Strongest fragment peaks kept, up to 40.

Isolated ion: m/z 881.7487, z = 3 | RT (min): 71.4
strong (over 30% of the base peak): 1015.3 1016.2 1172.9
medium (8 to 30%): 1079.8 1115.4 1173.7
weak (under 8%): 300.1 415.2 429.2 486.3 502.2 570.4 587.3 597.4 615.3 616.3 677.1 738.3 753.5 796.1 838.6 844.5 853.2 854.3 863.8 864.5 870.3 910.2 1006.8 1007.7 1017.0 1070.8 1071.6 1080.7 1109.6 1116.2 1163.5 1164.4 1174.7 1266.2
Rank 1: IWDAEPINNFQLDSFDKGDYQK
Probability correct: 0.90
Mods: none | Calculated monoisotopic mass: 2642.2289 Da | Precursor mass error: -1.7 ppm | Intensity explained: 60% | Cleavages seen: 5 of 21 | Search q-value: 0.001 | Species: Butyrivibrio fibrisolvens | Stretches of unproven order: I1-W2, P6-I7, N8-K22
Labelled peaks:
b2+ 300.1
b3+ 415.2
b5+ 615.3
b5+ isotope 616.3
y15++ 910.2
y17++ 1015.3
y18++ 1079.8
y19++ 1115.4
y20++ 1172.9

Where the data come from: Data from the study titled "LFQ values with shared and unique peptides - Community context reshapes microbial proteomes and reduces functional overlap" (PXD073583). Experimental condition: medium: YCFA medium. Digestion protease: trypsin. Fragmented using CID. The fragment scans are low resolution (about ±0.5 m/z).